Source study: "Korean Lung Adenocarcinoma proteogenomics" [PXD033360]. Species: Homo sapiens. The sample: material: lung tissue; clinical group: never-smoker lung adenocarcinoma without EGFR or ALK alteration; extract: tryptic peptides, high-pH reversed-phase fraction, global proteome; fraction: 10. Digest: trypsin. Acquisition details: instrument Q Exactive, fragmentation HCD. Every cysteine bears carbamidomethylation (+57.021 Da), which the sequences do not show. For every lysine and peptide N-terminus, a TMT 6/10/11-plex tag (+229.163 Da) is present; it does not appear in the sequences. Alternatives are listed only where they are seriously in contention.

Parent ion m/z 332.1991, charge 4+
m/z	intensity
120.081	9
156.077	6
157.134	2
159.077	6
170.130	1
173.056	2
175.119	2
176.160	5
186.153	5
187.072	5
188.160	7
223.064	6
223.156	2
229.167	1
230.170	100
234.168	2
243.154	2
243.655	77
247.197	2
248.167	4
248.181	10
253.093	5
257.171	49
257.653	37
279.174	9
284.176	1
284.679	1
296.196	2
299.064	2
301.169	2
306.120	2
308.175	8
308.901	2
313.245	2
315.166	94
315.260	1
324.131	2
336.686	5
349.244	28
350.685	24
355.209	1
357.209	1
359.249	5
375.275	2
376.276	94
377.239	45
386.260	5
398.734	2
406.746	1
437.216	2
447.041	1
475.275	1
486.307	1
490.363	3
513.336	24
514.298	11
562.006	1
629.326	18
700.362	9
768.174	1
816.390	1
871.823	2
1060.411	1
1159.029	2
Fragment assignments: 230.17: tag ion, 315.17: b3++, 376.28: y1+, 257.17: y2++, 377.24: b1+, 257.65: b2++, 349.24: a1+, 350.69: b4++, 513.34: y2+, 629.33: b3+, 514.30: b2+, 120.08: immonium F, 700.36: b4+, 159.08: int DA-CO, 253.09: int HD, 359.25: y1-NH3+, 187.07: int DA, 324.13: int HDA, 175.12: y4++++, 437.22: int HDAL, 486.31: a2+, 475.28: y6++, 406.75: y5++
What it could be: {"FHDALHK": "very high, 99%"}
Modifications: only the fixed ones; Chemical formula: C56[13C]8H98N14[15N]2O14; Calculated monoisotopic mass: 1324.7658 Da; Precursor mass error: +1.2 ppm; Neutral mass: 1324.767 Da; Stretches of unproven order: none